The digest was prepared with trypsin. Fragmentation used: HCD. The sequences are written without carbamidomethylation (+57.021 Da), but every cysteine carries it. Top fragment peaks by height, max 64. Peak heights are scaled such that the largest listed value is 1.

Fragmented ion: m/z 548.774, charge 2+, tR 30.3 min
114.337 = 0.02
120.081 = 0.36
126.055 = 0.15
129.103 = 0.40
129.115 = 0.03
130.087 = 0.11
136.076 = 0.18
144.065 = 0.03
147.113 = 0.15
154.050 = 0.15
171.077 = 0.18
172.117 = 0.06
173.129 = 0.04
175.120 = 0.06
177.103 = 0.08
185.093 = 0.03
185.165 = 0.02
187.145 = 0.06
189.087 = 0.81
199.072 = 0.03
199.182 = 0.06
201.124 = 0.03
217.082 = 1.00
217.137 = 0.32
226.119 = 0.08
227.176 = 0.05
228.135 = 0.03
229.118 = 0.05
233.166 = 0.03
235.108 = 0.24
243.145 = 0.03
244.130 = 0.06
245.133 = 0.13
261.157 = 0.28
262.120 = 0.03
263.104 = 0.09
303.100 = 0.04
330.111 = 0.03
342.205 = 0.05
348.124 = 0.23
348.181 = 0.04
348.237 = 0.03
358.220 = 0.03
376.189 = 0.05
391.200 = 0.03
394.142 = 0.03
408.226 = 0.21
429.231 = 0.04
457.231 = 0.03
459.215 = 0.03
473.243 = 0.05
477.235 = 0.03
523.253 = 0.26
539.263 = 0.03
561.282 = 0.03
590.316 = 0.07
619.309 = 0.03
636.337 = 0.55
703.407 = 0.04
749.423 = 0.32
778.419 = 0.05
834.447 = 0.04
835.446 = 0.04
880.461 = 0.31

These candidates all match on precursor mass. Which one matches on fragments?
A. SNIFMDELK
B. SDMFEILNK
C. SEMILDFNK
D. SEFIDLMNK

Answer: C
Match counts for b and y ions: 1 for A, 2 for B, 9 for C and 5 for D.

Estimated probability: 99%
Identified fragments: 147.113 y1, 261.157 y2, 408.226 y3, 523.253 y4, 636.337 y5, 749.423 y6, 880.461 y7, 217.082 b2, 348.124 b3, 129.103 y1-H2O, 130.087 y1-NH3, 243.145 y2-H2O, 244.130 y2-NH3, 391.200 y3-NH3, 619.309 y5-NH3, 199.072 b2-H2O, 330.111 b3-H2O, 189.087 a2, 199.182 internal IL-CO, 201.124 internal LD-CO, 217.137 internal MI-CO, 227.176 internal IL, 229.118 internal LD, 235.108 internal DF-CO, 245.133 internal MI, 262.120 internal FN, 263.104 internal DF, 342.205 internal ILD, 358.220 internal MIL, 376.189 internal LDF, 473.243 internal MILD, 120.081 imm F